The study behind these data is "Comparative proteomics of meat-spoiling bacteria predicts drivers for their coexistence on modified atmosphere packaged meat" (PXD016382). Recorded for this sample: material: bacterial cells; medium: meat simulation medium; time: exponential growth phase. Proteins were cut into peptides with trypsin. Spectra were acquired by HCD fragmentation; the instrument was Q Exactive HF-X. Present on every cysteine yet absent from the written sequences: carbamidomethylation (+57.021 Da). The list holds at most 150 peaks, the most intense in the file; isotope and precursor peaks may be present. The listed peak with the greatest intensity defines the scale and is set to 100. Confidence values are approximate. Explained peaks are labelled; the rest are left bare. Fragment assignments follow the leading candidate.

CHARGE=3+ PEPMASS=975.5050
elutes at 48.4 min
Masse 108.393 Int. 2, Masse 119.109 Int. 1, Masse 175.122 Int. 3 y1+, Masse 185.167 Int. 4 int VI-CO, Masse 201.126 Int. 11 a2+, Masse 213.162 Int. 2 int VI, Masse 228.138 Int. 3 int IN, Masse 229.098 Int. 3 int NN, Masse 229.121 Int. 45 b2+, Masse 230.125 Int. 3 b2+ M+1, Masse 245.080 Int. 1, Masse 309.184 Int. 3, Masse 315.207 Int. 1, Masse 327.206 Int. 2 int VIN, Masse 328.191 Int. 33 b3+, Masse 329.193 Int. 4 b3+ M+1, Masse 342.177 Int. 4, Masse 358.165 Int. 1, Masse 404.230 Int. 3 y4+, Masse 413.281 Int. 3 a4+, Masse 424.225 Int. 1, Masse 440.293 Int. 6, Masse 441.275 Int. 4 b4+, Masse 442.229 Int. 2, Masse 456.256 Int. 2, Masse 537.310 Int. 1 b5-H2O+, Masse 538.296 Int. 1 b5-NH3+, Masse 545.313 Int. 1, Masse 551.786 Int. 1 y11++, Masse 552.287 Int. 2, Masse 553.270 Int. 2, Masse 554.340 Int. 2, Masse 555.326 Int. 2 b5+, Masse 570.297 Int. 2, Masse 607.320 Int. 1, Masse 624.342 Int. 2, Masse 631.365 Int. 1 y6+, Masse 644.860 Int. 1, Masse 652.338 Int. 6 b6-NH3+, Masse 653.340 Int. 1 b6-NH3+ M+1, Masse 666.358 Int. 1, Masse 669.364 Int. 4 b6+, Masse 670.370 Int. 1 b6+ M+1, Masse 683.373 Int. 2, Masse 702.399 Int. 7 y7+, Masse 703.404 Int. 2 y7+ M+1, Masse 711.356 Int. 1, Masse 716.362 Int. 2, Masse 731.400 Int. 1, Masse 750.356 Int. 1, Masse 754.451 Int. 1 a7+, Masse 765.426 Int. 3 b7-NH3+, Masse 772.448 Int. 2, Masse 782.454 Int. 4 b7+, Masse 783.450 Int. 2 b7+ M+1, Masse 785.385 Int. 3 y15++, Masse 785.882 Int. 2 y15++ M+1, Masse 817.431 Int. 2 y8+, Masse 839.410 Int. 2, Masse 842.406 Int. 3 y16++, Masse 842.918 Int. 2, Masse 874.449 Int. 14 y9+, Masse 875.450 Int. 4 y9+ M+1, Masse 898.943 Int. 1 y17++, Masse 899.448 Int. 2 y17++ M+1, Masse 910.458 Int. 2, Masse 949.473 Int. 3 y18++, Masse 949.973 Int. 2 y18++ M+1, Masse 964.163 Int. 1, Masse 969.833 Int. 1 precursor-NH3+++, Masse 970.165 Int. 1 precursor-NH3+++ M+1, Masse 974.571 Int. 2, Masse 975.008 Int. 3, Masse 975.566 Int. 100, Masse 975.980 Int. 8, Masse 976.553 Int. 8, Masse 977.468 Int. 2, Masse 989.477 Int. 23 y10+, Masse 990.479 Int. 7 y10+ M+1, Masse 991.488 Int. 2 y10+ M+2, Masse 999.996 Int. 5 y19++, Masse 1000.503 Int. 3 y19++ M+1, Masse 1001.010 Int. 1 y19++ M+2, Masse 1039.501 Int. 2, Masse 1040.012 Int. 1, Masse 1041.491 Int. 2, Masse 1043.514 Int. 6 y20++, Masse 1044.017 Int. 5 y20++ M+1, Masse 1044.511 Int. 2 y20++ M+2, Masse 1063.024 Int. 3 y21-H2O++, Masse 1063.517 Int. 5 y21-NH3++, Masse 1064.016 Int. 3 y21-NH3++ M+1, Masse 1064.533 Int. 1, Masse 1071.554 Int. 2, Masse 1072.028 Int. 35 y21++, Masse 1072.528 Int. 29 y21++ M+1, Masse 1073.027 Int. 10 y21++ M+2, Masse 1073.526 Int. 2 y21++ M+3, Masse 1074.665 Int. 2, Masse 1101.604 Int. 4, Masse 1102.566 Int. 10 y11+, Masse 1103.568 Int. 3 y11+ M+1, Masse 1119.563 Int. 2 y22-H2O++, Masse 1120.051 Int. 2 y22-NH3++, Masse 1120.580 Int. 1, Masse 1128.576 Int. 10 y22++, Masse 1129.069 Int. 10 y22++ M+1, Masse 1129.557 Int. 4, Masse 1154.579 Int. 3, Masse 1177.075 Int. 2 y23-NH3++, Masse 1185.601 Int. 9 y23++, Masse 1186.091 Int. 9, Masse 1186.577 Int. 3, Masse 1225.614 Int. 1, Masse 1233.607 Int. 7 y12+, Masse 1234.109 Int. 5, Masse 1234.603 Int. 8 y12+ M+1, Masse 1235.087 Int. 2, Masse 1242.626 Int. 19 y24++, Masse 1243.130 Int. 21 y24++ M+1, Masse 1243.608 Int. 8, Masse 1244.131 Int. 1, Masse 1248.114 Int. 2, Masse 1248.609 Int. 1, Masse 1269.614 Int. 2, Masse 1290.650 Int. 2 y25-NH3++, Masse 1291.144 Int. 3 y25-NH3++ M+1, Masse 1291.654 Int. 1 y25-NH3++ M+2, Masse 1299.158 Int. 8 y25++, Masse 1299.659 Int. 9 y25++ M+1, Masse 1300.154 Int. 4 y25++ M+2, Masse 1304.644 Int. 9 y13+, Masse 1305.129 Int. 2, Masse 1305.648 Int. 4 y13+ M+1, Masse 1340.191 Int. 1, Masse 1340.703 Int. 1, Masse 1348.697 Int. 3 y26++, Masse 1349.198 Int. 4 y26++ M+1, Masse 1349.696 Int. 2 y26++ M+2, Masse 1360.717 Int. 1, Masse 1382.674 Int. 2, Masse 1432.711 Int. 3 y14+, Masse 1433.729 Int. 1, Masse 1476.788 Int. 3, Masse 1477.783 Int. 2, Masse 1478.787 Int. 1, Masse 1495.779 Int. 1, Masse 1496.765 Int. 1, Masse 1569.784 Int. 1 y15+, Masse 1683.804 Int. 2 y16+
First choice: VEVINNLGSTTINHQAMIN[Deamidated]GDANISAAR
Reliability: 0.99
Chemical formula: C121H202N38O44S
Cleavages seen: 23 of 27
From protein: Osmoprotectant ABC transporter substrate-binding protein (RAK27_17100, A0AAW9JYI0)
Position in protein: 63-90
Precursor neutral mass: 2923.493 Da